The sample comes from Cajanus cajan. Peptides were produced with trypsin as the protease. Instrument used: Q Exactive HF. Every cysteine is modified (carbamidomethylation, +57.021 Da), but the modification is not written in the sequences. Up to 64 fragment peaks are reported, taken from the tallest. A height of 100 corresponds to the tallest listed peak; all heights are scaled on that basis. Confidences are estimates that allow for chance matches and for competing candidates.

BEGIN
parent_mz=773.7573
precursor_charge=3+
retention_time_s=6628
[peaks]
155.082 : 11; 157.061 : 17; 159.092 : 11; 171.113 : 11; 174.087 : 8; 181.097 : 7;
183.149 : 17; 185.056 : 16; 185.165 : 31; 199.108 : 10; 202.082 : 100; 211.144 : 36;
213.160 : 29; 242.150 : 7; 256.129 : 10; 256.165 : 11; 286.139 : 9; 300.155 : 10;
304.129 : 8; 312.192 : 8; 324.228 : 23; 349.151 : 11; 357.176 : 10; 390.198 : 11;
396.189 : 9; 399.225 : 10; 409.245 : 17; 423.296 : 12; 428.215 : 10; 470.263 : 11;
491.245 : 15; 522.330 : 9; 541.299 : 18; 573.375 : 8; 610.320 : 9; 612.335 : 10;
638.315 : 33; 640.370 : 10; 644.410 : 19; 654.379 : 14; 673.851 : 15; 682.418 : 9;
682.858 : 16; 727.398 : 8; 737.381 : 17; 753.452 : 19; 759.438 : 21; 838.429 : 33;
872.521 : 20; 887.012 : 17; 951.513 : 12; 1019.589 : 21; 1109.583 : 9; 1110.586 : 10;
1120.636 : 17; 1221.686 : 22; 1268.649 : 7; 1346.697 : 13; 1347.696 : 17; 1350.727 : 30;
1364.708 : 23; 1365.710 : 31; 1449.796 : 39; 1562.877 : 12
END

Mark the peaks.
mz,ion
174.09,a2
185.06,b2-NH3
202.08,b2
300.16,internal LDA
312.19,internal TPL
324.23,internal PLI
349.15,b3
409.25,internal PTPL
423.30,internal PLIV
522.33,internal PTPLI
573.38,y5
644.41,y6
759.44,y7
872.52,y8
887.01,y16²⁺
1019.59,y9
1120.64,y10
1221.69,y11
1350.73,y12
1449.80,y13
1562.88,y14

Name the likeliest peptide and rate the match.
1. SNFPTPLIVETTFLDAAQVKK, 99%

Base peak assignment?
At m/z 202.082 the ion is b2, which denotes the first 2 residues (SN), charge 1+.

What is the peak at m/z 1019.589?
The ion at m/z 1019.589 is y9, corresponding to the last 9 residues (FLDAAQVKK), charge 1+.

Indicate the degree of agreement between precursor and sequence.
Calculated m/z 773.7580 implies an error of -0.9 ppm.